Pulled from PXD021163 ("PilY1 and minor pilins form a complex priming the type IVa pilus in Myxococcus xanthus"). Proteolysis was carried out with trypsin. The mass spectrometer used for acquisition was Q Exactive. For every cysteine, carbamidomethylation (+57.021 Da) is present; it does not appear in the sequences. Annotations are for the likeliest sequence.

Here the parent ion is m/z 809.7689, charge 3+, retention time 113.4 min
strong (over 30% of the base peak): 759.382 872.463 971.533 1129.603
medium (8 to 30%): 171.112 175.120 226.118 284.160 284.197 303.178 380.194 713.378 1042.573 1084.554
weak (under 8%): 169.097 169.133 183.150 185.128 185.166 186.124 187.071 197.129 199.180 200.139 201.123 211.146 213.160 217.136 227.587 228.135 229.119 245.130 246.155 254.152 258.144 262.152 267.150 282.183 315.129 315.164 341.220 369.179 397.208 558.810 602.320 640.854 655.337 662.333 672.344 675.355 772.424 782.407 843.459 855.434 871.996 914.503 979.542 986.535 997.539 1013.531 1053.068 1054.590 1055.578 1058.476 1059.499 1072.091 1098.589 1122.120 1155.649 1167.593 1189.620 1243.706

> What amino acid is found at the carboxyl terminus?
R, arginine.

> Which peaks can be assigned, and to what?
175.120 is y1, 662.333 is y5, 759.382 is y6, 380.194 is y6++, 872.463 is y7, 971.533 is y8, 1042.573 is y9, 1129.603 is y10, 171.112 is b2, 284.197 is b3, 713.378 is b7, 1013.531 is b11, 1084.554 is b12, 855.434 is y7-NH3, 1167.593 is b13-H2O, 183.150 is internal LP-CO, 185.166 is internal VL-CO, 201.123 is internal VT, 211.146 is internal LP, 213.160 is internal VL, 226.118 is internal PQ, 229.119 is internal ID, 258.144 is internal VTG, 315.164 is internal TNV

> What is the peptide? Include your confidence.
GIIDTNVTGAAATLSAVLPQMVER (confidence 99%)

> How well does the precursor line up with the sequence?
A theoretical m/z of 809.7686 puts the error at +0.4 ppm.